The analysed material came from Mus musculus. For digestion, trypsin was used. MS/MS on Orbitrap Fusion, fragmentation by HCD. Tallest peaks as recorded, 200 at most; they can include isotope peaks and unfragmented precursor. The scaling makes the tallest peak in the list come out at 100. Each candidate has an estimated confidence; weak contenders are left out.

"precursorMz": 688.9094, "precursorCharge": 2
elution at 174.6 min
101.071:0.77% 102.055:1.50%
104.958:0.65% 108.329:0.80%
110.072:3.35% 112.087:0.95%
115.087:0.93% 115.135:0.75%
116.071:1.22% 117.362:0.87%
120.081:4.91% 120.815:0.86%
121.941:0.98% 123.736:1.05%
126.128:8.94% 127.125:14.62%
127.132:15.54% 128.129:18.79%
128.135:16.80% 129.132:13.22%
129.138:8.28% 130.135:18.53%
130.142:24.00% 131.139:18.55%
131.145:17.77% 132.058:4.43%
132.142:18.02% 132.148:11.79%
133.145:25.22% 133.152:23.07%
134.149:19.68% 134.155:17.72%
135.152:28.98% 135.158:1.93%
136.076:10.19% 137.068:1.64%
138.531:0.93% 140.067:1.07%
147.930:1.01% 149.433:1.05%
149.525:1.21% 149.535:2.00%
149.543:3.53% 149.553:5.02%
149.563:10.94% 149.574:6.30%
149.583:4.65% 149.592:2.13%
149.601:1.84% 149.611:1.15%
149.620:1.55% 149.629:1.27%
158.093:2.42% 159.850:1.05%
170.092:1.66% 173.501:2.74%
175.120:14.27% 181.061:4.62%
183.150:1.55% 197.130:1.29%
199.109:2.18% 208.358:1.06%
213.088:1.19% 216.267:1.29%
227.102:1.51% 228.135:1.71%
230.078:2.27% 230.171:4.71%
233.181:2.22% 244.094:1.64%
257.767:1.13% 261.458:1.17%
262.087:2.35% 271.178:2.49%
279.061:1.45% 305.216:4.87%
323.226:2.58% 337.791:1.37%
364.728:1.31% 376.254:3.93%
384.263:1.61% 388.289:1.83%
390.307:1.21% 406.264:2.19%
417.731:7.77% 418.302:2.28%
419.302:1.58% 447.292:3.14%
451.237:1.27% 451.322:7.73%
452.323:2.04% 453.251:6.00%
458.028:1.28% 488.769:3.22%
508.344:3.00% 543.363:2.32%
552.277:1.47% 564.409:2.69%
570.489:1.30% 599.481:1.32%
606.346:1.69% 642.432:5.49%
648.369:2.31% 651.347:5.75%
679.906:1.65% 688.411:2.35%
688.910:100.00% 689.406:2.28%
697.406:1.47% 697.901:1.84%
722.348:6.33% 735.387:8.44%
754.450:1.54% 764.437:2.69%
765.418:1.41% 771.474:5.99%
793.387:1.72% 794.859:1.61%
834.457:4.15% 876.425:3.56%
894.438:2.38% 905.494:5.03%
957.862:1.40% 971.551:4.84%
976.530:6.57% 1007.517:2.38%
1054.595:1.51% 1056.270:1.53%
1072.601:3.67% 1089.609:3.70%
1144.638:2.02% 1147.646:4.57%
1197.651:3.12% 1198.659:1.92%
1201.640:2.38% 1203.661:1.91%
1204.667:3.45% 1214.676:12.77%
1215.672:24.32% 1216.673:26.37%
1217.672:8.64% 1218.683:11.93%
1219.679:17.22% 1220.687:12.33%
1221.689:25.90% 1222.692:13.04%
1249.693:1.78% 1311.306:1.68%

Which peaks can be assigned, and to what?
| m/z | ion |
|---|---|
| 175.120 | y1+ +R |
| 543.363 | y5+ |
| 642.432 | y6+ +V |
| 771.474 | y7+ +E |
| 971.551 | y9+ +AE |
| 406.264 | b1+ +[+304.2071]-T |
| 606.346 | b3+ +AE |
| 735.387 | b4+ +E |
| 834.457 | b5+ +V |
| 905.494 | b6+ +A |
| 976.530 | b7+ +A |
| 1089.609 | b8+ +L |
| 158.093 | y1-NH3+ |
| 271.178 | y2-NH3+ |
| 384.263 | y3-NH3+ |
| 754.450 | y7-NH3+ |
| 679.906 | precursor-H2O++ |
| 688.910 | precursor++ |
| 102.055 | imm. E |
| 112.087 | imm. R-NH3 |
| 305.216 | intact tag |
| 126.128 | reporter |
| 127.125 | reporter |
| 127.132 | reporter |
| 128.129 | reporter |
| 128.135 | reporter |
| 129.132 | reporter |
| 129.138 | reporter |
| 130.135 | reporter |
| 130.142 | reporter |
| 131.139 | reporter |
| 131.145 | reporter |
| 132.142 | reporter |
| 132.148 | reporter |
| 133.145 | reporter |
| 133.152 | reporter |
| 134.149 | reporter |
| 134.155 | reporter |
| 135.152 | reporter |
| 135.158 | reporter |
| 689.406 | precursor++ isotope |

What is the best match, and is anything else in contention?
[+304.2071]-TAEEVAALIR
Chance of being right: 99%

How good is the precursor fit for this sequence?
Theoretical m/z = 688.9071, thus error = +3.4 ppm.

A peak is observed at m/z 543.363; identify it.
That peak, m/z 543.363, is y5+: the last 5 residues (AALIR), charge 1+.